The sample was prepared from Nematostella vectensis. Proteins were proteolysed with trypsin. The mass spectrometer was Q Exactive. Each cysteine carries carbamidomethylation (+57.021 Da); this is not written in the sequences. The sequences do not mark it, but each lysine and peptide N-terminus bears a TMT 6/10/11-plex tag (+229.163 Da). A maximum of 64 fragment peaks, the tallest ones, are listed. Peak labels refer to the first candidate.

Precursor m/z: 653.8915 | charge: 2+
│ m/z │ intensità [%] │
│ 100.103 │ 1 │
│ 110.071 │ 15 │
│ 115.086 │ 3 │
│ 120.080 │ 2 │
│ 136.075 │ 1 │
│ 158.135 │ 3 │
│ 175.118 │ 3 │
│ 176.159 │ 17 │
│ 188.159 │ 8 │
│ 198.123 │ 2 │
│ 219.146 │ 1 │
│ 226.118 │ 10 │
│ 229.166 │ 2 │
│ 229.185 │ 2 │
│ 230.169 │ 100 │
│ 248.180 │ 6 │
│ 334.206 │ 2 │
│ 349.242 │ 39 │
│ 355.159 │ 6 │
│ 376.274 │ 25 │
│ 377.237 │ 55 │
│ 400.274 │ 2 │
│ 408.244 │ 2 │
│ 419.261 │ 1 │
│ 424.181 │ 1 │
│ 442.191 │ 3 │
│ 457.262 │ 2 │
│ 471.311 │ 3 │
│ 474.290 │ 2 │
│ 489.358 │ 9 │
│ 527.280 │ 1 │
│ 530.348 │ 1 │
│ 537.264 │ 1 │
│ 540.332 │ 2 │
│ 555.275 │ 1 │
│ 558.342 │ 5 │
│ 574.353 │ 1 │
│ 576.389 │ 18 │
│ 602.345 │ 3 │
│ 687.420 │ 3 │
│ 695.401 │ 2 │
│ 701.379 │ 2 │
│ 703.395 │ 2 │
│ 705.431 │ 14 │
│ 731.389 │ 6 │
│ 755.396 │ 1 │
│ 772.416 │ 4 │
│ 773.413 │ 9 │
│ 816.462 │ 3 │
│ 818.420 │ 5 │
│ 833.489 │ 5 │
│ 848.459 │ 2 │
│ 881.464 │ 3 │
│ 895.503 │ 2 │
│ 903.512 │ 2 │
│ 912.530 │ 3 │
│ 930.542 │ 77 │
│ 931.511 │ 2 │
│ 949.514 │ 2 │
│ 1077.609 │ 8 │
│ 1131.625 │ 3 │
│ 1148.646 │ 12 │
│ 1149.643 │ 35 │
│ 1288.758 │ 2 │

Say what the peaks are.
376.274 → y1
489.358 → y2
576.389 → y3
705.431 → y4
833.489 → y5
930.542 → y6
377.237 → b1
474.290 → b2
602.345 → b3
731.389 → b4
818.420 → b5
931.511 → b6
687.420 → y4-H2O
816.462 → y5-NH3
408.244 → y5-H2O^2+
912.530 → y6-H2O
457.262 → y6-NH3^2+
349.242 → a1
574.353 → a3
703.395 → a4
903.512 → a6
198.123 → internal PQ-CO
226.118 → internal PQ
355.159 → internal PQE
442.191 → internal PQES
555.275 → internal PQESL
120.080 → immonium F
230.169 → intact tag

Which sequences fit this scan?
FPQESLK, probability 0.99

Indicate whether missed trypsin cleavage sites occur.
None were missed.

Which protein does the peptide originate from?
Uncharacterized protein (NEMVEDRAFT_v1g175175, A7SWZ6), residues 229 to 235.

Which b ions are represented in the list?
b1, b2, b3, b4, b5 and b6.